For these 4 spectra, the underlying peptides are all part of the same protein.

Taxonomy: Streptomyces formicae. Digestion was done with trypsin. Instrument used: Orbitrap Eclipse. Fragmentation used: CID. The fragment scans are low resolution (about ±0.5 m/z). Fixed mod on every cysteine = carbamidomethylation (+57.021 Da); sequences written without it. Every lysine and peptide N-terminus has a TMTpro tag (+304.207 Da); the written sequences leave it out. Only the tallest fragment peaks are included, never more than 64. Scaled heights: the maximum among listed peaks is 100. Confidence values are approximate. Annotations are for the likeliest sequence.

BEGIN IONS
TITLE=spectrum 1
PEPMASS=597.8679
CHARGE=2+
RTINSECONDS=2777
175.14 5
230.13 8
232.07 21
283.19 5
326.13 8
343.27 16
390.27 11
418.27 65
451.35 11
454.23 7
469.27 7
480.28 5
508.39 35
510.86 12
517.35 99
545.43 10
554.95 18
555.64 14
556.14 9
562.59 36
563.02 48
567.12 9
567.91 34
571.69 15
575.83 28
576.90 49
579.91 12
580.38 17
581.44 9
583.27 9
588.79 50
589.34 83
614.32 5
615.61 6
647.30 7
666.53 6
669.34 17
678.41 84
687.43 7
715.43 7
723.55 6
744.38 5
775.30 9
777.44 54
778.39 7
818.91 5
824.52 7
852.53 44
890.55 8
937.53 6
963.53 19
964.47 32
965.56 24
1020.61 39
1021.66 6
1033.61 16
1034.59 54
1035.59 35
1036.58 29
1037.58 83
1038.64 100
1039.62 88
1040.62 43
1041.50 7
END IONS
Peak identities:
175.14	y1
343.27	y3
480.28	y4
678.41	y6
777.44	y7
418.27	b1
517.35	b2
614.32	b3
715.43	b4
852.53	b5
1020.61	b7
510.86	b7 2+
326.13	y3-NH3
390.27	a1
687.43	a4
824.52	a5
589.34	precursor-H2O 2+
778.39	y7 M+1
1021.66	b7 M+1
Sequence: LVPTHPAR
How sure: 99%

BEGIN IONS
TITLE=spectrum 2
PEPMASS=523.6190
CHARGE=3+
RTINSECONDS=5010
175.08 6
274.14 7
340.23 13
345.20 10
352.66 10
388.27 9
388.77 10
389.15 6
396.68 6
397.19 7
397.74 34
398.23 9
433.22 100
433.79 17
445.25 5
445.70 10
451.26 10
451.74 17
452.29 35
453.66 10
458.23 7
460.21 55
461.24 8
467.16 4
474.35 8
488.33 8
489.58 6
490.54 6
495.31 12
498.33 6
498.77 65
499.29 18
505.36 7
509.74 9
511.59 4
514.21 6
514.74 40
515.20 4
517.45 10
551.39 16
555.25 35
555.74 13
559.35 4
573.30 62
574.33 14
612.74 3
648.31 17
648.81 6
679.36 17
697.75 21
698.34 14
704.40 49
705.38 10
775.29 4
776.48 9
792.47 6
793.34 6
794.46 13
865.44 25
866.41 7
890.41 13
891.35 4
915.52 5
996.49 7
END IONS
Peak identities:
175.08	y1
274.14	y2
345.20	y3
460.21	y4
573.30	y5
704.40	y6
352.66	y6 2+
775.29	y7
388.27	y7 2+
890.41	y8
445.70	y8 2+
509.74	y9 2+
559.35	y10 2+
452.29	b1
551.39	b2
679.36	b3
794.46	b4
397.74	b4 2+
865.44	b5
433.22	b5 2+
996.49	b6
498.77	b6 2+
555.25	b7 2+
612.74	b8 2+
648.31	b9 2+
697.75	b10 2+
776.48	b4-H2O
461.24	y4 M+1
574.33	y5 M+1
705.38	y6 M+1
866.41	b5 M+1
891.35	y8 M+1
Sequence: FVQDAMLDAVR
How sure: 99%

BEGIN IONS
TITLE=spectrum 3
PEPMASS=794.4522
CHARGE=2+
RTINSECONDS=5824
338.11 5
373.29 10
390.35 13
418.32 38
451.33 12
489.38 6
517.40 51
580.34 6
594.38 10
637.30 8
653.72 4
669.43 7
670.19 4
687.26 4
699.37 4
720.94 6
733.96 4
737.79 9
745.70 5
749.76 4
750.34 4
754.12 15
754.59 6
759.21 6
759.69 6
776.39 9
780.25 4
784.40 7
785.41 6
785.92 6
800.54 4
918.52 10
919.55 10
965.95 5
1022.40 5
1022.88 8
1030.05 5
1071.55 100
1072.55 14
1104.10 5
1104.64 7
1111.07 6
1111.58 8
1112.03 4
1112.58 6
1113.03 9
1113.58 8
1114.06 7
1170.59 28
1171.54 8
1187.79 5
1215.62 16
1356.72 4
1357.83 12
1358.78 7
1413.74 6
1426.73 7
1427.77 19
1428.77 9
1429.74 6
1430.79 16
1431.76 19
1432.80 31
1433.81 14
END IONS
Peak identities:
373.29	y3
1071.55	y8
1170.59	y9
418.32	b1
517.40	b2
800.54	b4
1215.62	b7
1413.74	b9
390.35	a1
489.38	a2
1072.55	y8 M+1
1171.54	y9 M+1
Sequence: LVPWWNDVVR
How sure: 99%

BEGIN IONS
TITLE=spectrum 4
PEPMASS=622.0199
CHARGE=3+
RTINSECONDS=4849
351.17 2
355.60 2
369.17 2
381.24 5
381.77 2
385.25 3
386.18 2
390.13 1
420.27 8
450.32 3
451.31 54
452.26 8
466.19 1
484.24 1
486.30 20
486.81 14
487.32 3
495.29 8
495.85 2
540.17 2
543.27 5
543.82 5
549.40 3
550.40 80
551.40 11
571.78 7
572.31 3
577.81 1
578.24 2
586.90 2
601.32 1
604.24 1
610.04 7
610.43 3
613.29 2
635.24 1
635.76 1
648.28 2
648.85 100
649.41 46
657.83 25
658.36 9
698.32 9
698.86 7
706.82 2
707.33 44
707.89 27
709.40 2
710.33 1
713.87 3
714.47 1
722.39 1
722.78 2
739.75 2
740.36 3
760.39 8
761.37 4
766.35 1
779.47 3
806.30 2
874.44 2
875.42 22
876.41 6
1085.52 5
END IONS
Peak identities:
451.31	y1
550.40	y2
779.47	y5
495.29	y7 2+
420.27	b1
760.39	b4
875.42	b5
1085.52	b7
543.27	b7 2+
571.78	b8 2+
657.83	b10 2+
707.33	b11 2+
486.30	y7-H2O 2+
713.87	y11-H2O 2+
613.29	b9-H2O 2+
648.85	b10-H2O 2+
698.32	b11-H2O 2+
452.26	y1 M+1
551.40	y2 M+1
761.37	b4 M+1
876.41	b5 M+1
Sequence: DPGWDPLGTAVK
How sure: 99%

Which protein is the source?
Glycoside hydrolase (KY5_1385c, A0A291Q4G2).

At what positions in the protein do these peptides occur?
DPGWDPLGTAVK (113-124), LVPTHPAR (151-158), FVQDAMLDAVR (183-193), LVPWWNDVVR (324-333).

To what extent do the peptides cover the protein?
Covered: 41 of 411 residues = 10%.